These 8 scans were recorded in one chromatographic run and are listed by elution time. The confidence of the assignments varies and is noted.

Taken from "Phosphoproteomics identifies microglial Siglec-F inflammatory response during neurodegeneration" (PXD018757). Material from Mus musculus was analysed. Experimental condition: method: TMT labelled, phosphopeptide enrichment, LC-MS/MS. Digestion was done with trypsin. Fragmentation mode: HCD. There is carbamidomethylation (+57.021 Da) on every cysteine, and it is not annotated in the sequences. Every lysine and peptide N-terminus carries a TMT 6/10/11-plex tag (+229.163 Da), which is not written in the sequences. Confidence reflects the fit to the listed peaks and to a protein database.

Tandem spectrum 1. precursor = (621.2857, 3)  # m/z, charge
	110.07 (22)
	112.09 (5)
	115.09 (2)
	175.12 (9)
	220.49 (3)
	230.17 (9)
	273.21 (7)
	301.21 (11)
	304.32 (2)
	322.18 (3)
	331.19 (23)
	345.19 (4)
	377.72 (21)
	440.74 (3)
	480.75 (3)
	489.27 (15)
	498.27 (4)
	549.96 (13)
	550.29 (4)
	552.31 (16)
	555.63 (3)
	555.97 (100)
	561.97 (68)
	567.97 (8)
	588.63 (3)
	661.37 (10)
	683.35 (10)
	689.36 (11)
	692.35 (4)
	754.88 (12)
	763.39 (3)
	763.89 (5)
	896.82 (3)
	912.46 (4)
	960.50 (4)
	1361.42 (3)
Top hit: AHGGHPGS(+79.97)PRGSLS(+79.97)R
Est. probability: 45%
Alternatives: AHGGHPGS(+79.97)PRGS(+79.97)LSR (confidence 45%)
Too few site-determining ions to place the modification firmly.
Matched peaks (first sequence): [(110.07, "imm H"), (112.09, "imm R-NH3"), (175.12, "y1+"), (230.17, "intact tag"), (273.21, "a1+"), (301.21, "b1+"), (345.19, "b5++"), (377.72, "y7-H3PO4++"), (552.31, "b4+"), (588.63, "precursor-H3PO4+++"), (661.37, "a5+"), (689.36, "b5+"), (912.46, "b8-H3PO4+")]

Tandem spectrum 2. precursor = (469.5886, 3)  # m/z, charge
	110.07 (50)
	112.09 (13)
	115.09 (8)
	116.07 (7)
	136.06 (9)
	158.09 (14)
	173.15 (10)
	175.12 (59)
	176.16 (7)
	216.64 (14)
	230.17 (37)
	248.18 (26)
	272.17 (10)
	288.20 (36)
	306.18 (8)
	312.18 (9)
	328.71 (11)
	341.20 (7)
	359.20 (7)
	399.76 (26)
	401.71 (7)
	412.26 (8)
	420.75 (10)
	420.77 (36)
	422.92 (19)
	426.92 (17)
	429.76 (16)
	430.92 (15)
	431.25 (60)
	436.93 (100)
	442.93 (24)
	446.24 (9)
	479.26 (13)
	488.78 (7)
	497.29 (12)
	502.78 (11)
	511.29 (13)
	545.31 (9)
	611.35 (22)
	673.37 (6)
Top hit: RS(+79.97)SRPPEIR
Est. probability: 55%
Alternatives: RSS(+79.97)RPPEIR (confidence 35%)
Too few site-determining ions to place the modification firmly.
Matched peaks (first sequence): [(112.09, "imm R-NH3"), (158.09, "y1-NH3+"), (175.12, "y1+"), (230.17, "intact tag"), (288.20, "y2+"), (306.18, "y5++"), (436.93, "precursor-H3PO4+++"), (511.29, "b7-H3PO4++"), (611.35, "y5+")]

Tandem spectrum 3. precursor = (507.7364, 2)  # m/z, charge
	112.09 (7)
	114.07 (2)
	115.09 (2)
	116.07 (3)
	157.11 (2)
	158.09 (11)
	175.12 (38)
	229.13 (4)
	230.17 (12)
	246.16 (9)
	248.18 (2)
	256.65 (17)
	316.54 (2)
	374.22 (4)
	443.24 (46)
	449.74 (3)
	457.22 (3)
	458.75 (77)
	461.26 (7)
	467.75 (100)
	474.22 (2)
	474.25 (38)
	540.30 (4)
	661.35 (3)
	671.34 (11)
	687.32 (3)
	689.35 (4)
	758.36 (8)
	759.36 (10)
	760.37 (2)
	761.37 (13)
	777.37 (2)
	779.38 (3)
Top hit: SGS(+79.97)PMAR
Est. probability: 98%
Matched peaks: [(112.09, "imm R-NH3"), (157.11, "y1-H2O+"), (158.09, "y1-NH3+"), (175.12, "y1+"), (229.13, "y2-NH3+"), (230.17, "intact tag"), (246.16, "y2+"), (374.22, "b2+"), (443.24, "b3-H3PO4+"), (457.22, "y4-NH3+"), (458.75, "precursor-H3PO4++"), (474.25, "y4+"), (540.30, "b4-H3PO4+"), (671.34, "b5-H3PO4+")]

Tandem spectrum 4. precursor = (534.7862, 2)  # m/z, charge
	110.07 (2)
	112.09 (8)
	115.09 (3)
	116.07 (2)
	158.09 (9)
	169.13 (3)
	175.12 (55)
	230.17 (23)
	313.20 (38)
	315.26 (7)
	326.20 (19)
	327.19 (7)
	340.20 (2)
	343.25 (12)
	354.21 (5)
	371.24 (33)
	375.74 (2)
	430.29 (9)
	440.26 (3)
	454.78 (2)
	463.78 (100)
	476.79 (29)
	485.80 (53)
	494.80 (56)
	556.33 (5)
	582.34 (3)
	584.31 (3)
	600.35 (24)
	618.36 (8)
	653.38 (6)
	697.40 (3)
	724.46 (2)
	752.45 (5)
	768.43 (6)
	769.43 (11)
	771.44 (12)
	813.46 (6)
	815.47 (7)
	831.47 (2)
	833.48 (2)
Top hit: LSTS(+79.97)PVR
Est. probability: 90%
Alternatives: LST(+79.97)SPVR (confidence 5%)
Too few site-determining ions to place the modification firmly.
Matched peaks (first sequence): [(112.09, "imm R-NH3"), (158.09, "y1-NH3+"), (175.12, "y1+"), (230.17, "intact tag"), (315.26, "a1+"), (343.25, "b1+"), (354.21, "y3-NH3+"), (371.24, "y3+"), (430.29, "b2+"), (440.26, "y4-H3PO4+"), (485.80, "precursor-H3PO4++"), (600.35, "b4-H3PO4+"), (697.40, "b5-H3PO4+")]

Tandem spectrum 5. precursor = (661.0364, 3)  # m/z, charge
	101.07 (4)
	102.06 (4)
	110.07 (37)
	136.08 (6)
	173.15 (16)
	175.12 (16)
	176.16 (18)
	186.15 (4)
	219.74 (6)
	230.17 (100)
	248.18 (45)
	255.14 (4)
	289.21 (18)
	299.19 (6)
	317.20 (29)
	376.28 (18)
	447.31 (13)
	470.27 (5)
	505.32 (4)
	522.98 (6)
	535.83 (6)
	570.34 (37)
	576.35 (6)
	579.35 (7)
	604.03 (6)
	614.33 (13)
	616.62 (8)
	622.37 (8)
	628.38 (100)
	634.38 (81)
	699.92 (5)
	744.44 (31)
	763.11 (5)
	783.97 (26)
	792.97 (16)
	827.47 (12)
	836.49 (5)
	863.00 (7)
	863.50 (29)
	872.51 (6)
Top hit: SPAEVKS(+79.97)PAEAK
Est. probability: 99%
Matched peaks: [(102.06, "imm E"), (230.17, "intact tag"), (289.21, "a1+"), (317.20, "b1+"), (376.28, "y1+"), (447.31, "y2+"), (535.83, "b6++"), (570.34, "b7-H3PO4++"), (576.35, "y3+"), (614.33, "b4+"), (628.38, "precursor-H3PO4+++"), (699.92, "y9-H3PO4++"), (744.44, "y5+"), (783.97, "y11-H3PO4++")]

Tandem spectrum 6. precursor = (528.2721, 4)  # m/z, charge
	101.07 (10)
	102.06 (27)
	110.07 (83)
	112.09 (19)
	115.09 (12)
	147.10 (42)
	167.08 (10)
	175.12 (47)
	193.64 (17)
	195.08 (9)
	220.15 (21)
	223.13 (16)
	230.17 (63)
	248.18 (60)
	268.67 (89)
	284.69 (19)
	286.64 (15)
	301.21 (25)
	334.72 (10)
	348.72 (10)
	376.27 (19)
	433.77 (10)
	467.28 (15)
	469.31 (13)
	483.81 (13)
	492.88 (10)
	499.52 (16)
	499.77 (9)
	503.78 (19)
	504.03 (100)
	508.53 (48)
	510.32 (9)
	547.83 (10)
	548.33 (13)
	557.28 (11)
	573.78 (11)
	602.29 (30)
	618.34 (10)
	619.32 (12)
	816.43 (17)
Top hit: RLS(+79.97)QIGVENTEENRR
Est. probability: 99%
Matched peaks: [(101.07, "imm Q"), (102.06, "imm E"), (112.09, "imm R-NH3"), (175.12, "y1+"), (193.64, "b1++"), (223.13, "y3++"), (230.17, "intact tag"), (284.69, "b3-H3PO4++"), (348.72, "b4-H3PO4++"), (433.77, "b6-H3PO4++"), (503.78, "precursor-H3PO4++++"), (547.83, "b8-H3PO4++"), (548.33, "b8-H3PO4++ isotope"), (557.28, "y4-NH3+"), (573.78, "y9++"), (602.29, "y10++")]

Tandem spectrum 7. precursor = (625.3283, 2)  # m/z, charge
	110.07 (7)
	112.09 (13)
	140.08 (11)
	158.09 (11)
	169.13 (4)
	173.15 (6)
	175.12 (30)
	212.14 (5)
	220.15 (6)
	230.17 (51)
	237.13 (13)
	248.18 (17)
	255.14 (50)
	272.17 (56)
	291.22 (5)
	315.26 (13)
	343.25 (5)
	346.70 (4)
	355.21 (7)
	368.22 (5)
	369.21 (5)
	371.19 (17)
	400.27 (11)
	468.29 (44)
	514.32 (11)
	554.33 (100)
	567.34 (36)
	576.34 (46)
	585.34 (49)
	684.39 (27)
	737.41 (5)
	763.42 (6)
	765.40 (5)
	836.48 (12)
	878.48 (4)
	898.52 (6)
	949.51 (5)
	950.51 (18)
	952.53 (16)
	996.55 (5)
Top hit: LGNTS(+79.97)PVPR
Est. probability: 90%
Alternatives: LGNT(+79.97)SPVPR (confidence 10%)
Too few site-determining ions to place the modification firmly.
Matched peaks (first sequence): [(112.09, "imm R-NH3"), (158.09, "y1-NH3+"), (175.12, "y1+"), (230.17, "intact tag"), (255.14, "y2-NH3+"), (272.17, "y2+"), (315.26, "a1+"), (343.25, "b1+"), (400.27, "b2+"), (468.29, "y4+"), (514.32, "b3+"), (576.34, "precursor-H3PO4++"), (684.39, "b5-H3PO4+")]

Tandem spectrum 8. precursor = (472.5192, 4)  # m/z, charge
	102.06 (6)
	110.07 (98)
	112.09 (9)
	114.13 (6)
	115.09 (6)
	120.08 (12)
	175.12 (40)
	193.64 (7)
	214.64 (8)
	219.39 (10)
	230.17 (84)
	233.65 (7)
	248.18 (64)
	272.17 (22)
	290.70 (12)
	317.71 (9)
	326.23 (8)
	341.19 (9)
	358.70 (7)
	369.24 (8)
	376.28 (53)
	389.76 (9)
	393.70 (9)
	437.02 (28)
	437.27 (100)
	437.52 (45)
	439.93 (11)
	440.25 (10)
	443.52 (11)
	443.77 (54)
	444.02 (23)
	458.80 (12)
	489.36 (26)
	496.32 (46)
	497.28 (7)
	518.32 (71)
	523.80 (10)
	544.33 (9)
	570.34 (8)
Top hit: RPPVVVNLSTS(+79.97)PRR
Est. probability: 60%
Alternatives: RPPVVVNLS(+79.97)TSPRR (confidence 20%); RPPVVVNLST(+79.97)SPRR (confidence 10%)
Too few site-determining ions to place the modification firmly.
Matched peaks (first sequence): [(112.09, "imm R-NH3"), (175.12, "y1+"), (193.64, "b1++"), (214.64, "y3++"), (230.17, "intact tag"), (233.65, "b2-NH3++"), (389.76, "b5++"), (496.32, "b7++")]